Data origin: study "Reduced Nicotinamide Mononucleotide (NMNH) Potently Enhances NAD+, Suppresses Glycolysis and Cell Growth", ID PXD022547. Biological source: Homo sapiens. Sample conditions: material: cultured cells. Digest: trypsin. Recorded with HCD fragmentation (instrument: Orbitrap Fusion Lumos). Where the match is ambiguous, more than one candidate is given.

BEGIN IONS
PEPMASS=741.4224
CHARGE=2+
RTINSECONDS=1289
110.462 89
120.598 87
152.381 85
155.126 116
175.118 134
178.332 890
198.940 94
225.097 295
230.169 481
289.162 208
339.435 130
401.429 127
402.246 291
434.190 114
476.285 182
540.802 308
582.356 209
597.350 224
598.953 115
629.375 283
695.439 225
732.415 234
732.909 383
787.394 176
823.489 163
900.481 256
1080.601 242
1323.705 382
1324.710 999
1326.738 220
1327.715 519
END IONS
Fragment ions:
mz,ion
175.118,y1 +R
289.162,y3 +GG
402.246,y4 +L
787.394,y7 +QQE
900.481,y8 +L
629.375,y9++ +K[+229.1629]
225.097,b2 +SH
582.356,b3 +K[+229.1629]
695.439,b4 +L
823.489,b5 +Q
476.285,b6++ +Q
1080.601,b7 +E
540.802,b7++
597.350,b8++ +L
732.415,precursor-H2O++
732.909,precursor-NH3++
230.169,intact tag
What it could be:
* SHK[+229.1629]LQQELGGR, probability 99%
Mods: a TMT 6/10/11-plex tag on K3 | Chemical formula: C60[13C]4H109N20[15N]O19 | Theoretical neutral mass: 1480.8313 Da | Precursor mass error: -0.7 ppm | Protein match: RUN and FYVE domain-containing protein 1 (RUFY1, Q96T51) | Taxon: Homo sapiens